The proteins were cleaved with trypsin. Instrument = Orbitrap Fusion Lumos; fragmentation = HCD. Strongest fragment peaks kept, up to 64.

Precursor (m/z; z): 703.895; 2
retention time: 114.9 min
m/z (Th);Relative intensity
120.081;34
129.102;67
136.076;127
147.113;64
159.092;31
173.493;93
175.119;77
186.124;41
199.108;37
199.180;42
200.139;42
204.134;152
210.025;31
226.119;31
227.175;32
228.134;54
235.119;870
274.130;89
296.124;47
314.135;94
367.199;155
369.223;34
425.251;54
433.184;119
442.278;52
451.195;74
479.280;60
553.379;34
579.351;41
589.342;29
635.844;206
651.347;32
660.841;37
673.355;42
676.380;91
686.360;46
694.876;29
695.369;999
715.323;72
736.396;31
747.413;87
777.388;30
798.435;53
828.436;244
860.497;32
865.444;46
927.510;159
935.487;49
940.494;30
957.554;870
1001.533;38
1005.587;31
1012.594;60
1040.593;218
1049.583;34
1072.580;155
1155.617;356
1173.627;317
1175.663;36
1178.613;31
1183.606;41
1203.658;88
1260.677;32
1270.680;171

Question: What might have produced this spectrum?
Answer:
* RLVALC(+57.02)DVLYGK, 99%

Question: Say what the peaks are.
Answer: 828.436 b7, 1040.593 b9, 927.510 b8, 367.199 y3, 204.134 y2, 136.076 imm Y, 1203.658 b10, 129.102 y1-H2O, 147.113 y1, 1012.594 a9, 186.124 y2-H2O, 579.351 y5, 1175.663 a10, 553.379 b5, 1260.677 b11
Probable second peptide in the scan: HPTDPLASFPGLR [z=2] - 175.119 y1, 235.119 b2, 442.278 y4, 451.195 b4, 589.342 y5, 676.380 y6, 747.413 y7, 860.497 y8, 957.554 y9, 1072.580 y10, 1173.627 y11, 1270.680 y12